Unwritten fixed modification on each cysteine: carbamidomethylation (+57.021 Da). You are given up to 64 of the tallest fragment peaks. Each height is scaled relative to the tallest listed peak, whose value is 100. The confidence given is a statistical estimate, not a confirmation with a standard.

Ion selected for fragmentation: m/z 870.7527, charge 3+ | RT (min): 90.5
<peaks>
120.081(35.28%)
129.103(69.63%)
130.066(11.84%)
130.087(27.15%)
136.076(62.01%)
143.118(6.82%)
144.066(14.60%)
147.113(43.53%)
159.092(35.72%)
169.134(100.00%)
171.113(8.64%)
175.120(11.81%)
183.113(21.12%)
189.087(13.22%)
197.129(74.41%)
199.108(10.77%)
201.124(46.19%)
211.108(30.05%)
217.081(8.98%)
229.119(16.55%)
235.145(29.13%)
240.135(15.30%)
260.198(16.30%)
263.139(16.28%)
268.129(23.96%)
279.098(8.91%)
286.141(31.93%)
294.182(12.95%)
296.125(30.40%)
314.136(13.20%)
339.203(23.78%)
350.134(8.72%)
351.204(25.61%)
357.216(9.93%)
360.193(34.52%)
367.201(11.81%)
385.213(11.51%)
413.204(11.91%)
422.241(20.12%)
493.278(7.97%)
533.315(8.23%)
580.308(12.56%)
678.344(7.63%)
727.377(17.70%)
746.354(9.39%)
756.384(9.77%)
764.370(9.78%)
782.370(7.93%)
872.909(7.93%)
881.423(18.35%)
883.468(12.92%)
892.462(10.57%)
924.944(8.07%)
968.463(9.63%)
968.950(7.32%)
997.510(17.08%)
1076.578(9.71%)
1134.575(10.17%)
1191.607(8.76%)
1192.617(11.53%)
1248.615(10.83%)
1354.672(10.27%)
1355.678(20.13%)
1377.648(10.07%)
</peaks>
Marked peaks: 120.081: F immonium | 129.103: y1-H2O | 130.087: y1-NH3 | 136.076: Y immonium | 147.113: y1 | 159.092: W immonium | 169.134: internal PV-CO | 171.113: internal TP-CO | 189.087: a2 | 197.129: internal PV | 199.108: internal TP | 217.081: b2 | 235.145: internal VY-CO | 263.139: internal VY | 286.141: a3 | 294.182: y2 | 296.125: b3-H2O | 314.136: b3 | 351.204: y3 | 360.193: internal PVY | 413.204: b4 | 422.241: y4 | 493.278: y5 | 580.308: y6 | 727.377: y7 | 782.370: y14 2+ | 872.909: y16-NH3 2+ | 881.423: y16 2+ | 883.468: y9 | 924.944: y17 2+ | 968.463: y18 2+ | 997.510: y10 | 1134.575: y11 | 1248.615: y12 | 1377.648: y13
First choice: DTPVYVSSPTWENHNGVFSAAGFK
Match probability: 0.99
PTMs: none
Molecular formula: C119H168N30O37
Calculated mass: 2609.2187 Da
Organism: Felis catus
Observed mass: 2609.236 Da

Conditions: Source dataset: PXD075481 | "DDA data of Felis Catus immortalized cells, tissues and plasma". The sample was sourced from Felis catus. Tissue homogenized in 8 M urea, reduced (TCEP), alkylated (iodoacetamide), trypsin digested, C18 cleaned; nanoLC DDA on Q Exactive HF, mostly 4 h gradients, three replicate runs per tissue. Recorded for this sample: material: brain tissue; health: healthy. The peptides come from proteins digested with trypsin. Run on Q Exactive HF, fragmented with HCD.